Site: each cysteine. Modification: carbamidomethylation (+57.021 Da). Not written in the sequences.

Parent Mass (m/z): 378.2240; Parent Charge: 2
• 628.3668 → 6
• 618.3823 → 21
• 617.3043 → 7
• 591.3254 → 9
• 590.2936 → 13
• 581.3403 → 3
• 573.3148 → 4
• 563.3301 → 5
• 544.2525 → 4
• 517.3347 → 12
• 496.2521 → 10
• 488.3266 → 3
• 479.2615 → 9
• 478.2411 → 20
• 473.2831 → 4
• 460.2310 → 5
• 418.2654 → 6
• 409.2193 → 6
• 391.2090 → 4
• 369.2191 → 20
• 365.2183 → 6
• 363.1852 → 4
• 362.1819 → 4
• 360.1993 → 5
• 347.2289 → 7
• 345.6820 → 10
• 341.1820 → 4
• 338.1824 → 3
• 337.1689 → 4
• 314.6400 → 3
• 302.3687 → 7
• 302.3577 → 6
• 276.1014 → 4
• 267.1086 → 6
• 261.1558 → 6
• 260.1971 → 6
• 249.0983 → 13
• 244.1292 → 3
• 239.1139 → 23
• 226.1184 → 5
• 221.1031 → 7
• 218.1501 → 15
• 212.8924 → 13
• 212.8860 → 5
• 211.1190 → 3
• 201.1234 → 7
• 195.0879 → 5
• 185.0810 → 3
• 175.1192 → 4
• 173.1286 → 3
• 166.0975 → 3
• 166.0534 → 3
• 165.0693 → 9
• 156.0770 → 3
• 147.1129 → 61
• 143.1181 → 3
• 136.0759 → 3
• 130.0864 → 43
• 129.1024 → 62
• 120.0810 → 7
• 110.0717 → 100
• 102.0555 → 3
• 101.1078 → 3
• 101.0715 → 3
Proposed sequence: HTVASLK
Assignment confidence: 99%
PTMs: none
Chemical formula: C33H58N10O10
Calculated monoisotopic mass: 754.4337 Da
Error: -0.4 ppm
Share of listed intensity explained: 64%
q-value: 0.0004
Observed mass: 754.433 Da
Order taken from the database: none
Assigned peaks: 147.1129 [y1]; 260.1971 [y2]; 347.2289 [y3]; 418.2654 [y4]; 517.3347 [y5]; 618.3823 [y6]; 239.1139 [b2]; 338.1824 [b3]; 409.2193 [b4]; 496.2521 [b5]; 129.1024 [y1-18]; 130.0864 [y1-17]; 201.1234 [y4-17(2+)]; 221.1031 [b2-18]; 391.2090 [b4-18]; 478.2411 [b5-18]; 591.3254 [b6-18]; 211.1190 [a2]; 369.2191 [prec-18(2+)]; 101.1078 [immonium K]; 110.0717 [immonium H]

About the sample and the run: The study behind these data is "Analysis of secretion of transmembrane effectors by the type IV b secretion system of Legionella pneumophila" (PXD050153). The sample was sourced from Legionella pneumophila. Enzymatic digestion was performed using trypsin. Mass spectrometer: Q Exactive. Fragmentation method: HCD.